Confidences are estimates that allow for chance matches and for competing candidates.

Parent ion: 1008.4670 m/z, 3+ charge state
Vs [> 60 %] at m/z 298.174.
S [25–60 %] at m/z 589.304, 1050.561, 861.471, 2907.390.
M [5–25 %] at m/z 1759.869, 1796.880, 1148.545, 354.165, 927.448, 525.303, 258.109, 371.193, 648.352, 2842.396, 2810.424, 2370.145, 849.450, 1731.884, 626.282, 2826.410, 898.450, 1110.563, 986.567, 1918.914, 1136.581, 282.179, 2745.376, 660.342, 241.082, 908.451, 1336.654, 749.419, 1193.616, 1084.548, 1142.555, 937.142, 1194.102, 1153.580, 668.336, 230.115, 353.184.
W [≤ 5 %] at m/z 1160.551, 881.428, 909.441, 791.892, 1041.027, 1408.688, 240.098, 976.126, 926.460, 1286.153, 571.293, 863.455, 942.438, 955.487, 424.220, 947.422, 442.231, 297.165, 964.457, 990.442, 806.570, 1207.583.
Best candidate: QELANSSDATLPDRPLS(ph)PPLT(ph)APPTM(ox)K
Conf.: fairly confident
Not ruled out: none close
Modifications: phosphorylation on S17, phosphorylation on T21 and oxidation on M26
Calculated monoisotopic mass: 3022.3760 Da
Cleavages seen: 6 of 26
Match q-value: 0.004
Organism: Homo sapiens
Precursor neutral mass: 3022.379 Da
Residues the ladder does not order: Q1-E2, N5-S17, P18-T21, P23-K27
Peak annotations:
| m/z | ion |
|---|---|
| 230.115 | a2+ |
| 240.098 | b2-H2O+ |
| 241.082 | b2-NH3+ |
| 258.109 | b2+ |
| 353.184 | b3-H2O+ |
| 354.165 | b3-NH3+ |
| 371.193 | b3+ |
| 424.220 | b4-H2O+ |
| 442.231 | b4+ |
| 525.303 | y5-CH4SO+ |
| 571.293 | y5-H2O+ |
| 589.304 | y5+ |
| 626.282 | b6-NH3+ |
| 660.342 | y6+ |
| 898.450 | y16-H3PO4++ |
| 1041.027 | y19-H3PO4++ |
| 1050.561 | y10-H3PO4+ |
| 1084.548 | y10-CH4SO+ |
| 1148.545 | y10+ |
| 2370.145 | y22-H3PO4+ |

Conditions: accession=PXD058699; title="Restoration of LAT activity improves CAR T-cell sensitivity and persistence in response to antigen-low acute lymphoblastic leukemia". This one is from Homo sapiens. The proteins had been digested by trypsin. Instrument = Q Exactive HF-X. Fragments with a clear isotope pattern were recalculated as singly charged ions.